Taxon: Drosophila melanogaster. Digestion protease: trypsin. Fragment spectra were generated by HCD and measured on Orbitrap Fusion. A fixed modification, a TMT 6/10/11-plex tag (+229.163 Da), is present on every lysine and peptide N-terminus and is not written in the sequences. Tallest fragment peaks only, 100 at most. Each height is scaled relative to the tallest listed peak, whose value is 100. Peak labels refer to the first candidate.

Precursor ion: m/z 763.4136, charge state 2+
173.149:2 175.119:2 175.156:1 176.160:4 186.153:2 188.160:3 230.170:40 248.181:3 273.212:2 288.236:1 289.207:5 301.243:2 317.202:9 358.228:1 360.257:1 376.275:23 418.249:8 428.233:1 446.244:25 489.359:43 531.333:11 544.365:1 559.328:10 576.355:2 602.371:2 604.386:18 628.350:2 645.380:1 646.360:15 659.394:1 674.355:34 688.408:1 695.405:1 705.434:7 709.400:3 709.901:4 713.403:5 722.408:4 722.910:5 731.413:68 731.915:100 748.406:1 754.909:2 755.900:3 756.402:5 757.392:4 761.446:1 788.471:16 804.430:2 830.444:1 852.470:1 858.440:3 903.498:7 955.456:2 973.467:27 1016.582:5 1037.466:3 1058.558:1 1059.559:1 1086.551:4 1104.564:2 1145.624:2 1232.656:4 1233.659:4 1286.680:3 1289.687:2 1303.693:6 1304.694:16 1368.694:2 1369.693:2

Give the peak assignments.
whole tag at 230.170, a1 at 289.207, b1 at 317.202, y1 at 376.275, a2 at 418.249, b2-H2O at 428.233, b2 at 446.244, y2 at 489.359, a3 at 531.333, b3 at 559.328, y3 at 604.386, a4 at 646.360, b4 at 674.355, y4-NH3 at 688.408, y4 at 705.434, precursor-CH4SO^2+ at 731.413, precursor-CH4SO^2+ M+1 at 731.915, b5-CH4SO at 757.392, y5-CH4SO at 788.471, y5 at 852.470, b6-CH4SO at 858.440, y6-CH4SO at 903.498, b7-CH4SO at 973.467, y7-CH4SO at 1016.582, b7 at 1037.466, b8-CH4SO at 1086.551, y8-CH4SO at 1145.624

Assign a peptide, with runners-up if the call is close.
SEIDM(ox)TDIK, confident